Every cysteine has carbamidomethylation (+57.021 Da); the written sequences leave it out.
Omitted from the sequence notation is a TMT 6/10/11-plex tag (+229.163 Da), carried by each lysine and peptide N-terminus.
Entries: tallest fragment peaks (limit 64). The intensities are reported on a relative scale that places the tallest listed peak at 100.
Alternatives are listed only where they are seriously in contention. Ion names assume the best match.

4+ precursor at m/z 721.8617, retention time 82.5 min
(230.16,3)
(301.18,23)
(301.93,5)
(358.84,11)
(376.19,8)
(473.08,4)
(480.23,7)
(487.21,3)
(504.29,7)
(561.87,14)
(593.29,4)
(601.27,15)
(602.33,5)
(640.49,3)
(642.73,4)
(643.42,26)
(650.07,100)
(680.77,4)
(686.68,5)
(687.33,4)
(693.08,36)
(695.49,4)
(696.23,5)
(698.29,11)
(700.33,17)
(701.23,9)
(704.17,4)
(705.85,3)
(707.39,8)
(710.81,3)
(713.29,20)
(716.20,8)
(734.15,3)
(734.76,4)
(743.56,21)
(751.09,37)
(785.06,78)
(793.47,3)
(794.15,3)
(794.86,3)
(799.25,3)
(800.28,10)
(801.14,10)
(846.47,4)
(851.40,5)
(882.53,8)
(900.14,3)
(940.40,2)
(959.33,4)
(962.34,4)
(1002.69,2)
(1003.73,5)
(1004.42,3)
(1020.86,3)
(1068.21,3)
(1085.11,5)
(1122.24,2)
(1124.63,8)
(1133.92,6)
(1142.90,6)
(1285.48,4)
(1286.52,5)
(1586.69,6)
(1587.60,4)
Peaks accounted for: 650.07 is y10^2+ | 785.06 is b11-H2O^2+ | 751.09 is y12^2+ | 693.08 is b9^2+ | 643.42 is b8^2+ | 301.18 is y3^2+ | 743.56 is b10^2+ | 700.33 is y11^2+ | 601.27 is y3 | 561.87 is b7^2+ | 698.29 is y4-H2O | 358.84 is y4^2+ | 800.28 is y13^2+ | 376.19 is y1 | 716.20 is y4 | 504.29 is y2 | 1586.69 is b11 | 602.33 is y3 isotope | 1085.11 is b17^2+ | 1587.60 is b11 isotope | 1285.48 is b8 | 959.33 is b6 | 487.21 is y2-NH3
Plausible peptides:
  TQDQQEYYVTTPGAEVEDPQK, 0.99
Mods: only the fixed ones
Error: -0.1 ppm
Backbone bonds with an ion: 10 of 20
Taxon: Mus musculus
Precursor neutral mass: 2883.418 Da

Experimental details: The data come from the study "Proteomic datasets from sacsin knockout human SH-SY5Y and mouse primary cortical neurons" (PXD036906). The specimen is from Mus musculus. Proteins were subjected to digestion with trypsin. The experiment used CID for fragmentation. Fragment tolerance: 0.5 m/z.